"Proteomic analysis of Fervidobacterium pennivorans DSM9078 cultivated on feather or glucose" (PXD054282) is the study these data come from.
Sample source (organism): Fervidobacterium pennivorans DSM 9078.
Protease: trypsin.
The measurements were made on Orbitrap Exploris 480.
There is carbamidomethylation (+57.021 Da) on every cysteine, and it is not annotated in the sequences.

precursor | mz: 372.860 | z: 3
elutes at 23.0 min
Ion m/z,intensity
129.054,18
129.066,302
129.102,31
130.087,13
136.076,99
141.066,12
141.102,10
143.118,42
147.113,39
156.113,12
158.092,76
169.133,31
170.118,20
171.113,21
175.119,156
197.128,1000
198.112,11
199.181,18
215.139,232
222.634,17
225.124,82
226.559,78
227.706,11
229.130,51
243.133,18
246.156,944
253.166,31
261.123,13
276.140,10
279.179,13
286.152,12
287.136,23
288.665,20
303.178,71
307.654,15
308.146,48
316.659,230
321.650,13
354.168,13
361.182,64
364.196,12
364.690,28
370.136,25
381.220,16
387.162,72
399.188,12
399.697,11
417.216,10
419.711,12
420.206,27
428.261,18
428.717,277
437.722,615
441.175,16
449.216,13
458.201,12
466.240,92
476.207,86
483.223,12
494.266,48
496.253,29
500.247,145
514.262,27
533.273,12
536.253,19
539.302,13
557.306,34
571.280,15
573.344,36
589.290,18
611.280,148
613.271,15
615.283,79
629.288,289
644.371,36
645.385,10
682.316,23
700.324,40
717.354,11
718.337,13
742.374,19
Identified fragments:
m/z 246.156: y2
m/z 437.722: y7++
m/z 428.717: y7-H2O++
m/z 215.139: a2
m/z 316.659: y5++
m/z 175.119: y1
m/z 500.247: internal IRDD
m/z 476.207: y4
m/z 225.124: b2-H2O
m/z 615.283: y5-NH3
m/z 158.092: y1-NH3
m/z 387.162: internal RDD
m/z 361.182: y3
m/z 229.130: y2-NH3
m/z 494.266: y8++
m/z 308.146: y5-NH3++
m/z 364.690: y6-NH3++
m/z 514.262: internal EIRD
m/z 243.133: b2
m/z 307.654: y5-H2O++
m/z 354.168: b3-H2O
m/z 364.196: y6-H2O++
m/z 458.201: y4-H2O
Plausible peptides:
1. EIEIRDDAR - 99%
Modified residues: none
Formula: C45H77N15O18
Monoisotopic mass: 1115.5571 Da
Intensity explained: 52%
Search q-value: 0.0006
Source protein: Hydrogenase, Fe-only (Ferpe_0862, H9UBT3)
Species: Fervidobacterium pennivorans
Measured neutral mass: 1115.558 Da
Order not fixed by the main ion series: E3-I4